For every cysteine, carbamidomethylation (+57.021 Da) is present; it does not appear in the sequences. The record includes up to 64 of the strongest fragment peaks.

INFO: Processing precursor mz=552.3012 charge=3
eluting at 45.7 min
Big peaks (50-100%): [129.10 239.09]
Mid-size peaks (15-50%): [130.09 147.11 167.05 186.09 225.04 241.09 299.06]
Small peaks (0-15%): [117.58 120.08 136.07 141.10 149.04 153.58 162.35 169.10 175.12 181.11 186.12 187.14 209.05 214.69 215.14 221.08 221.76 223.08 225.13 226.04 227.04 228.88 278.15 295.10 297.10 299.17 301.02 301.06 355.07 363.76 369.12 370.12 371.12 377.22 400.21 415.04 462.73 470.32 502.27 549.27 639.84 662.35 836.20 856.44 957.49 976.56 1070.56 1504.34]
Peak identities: 129.10 y1-H2O, 130.09 y1-NH3, 147.11 y1, 169.10 b2-NH3, 186.12 b2, 225.13 b3-H2O, 278.15 y2, 299.17 internal-GQL, 377.22 y3, 400.21 y7²⁺, 549.27 y5, 639.84 b13²⁺, 662.35 y6, 856.44 y8, 957.49 y9, 1070.56 y10
Candidate: GKGQLTLTGHLGDVMK
ID confidence: 99%
Also possible: none close
PTMs: none | Chemical formula: C71H123N21O22S | Theoretical neutral mass: 1653.8872 Da | Intensity explained: 38% | Bond coverage: 10 of 15 | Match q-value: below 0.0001 | Taxon: Nitrospira moscoviensis | Order not shown by the fragments: G1-K2, G3-T6, G12-D13

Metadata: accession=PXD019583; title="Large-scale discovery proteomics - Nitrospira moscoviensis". organism=Nitrospira moscoviensis. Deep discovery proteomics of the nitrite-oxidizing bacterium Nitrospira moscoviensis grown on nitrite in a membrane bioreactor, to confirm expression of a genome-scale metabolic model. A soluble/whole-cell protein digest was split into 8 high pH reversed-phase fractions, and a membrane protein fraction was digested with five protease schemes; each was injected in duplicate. Conditions of this sample: run type: fraction series; strain: M-1; genome: NZ_CP011801.1; material: cells; medium: NOB mineral salts medium with nitrite; setting: membrane bioreactor, steady state; extract: soluble protein fraction, high pH reversed-phase fractionated; fraction: high pH fraction 8. Digest: trypsin. Acquired on Q Exactive.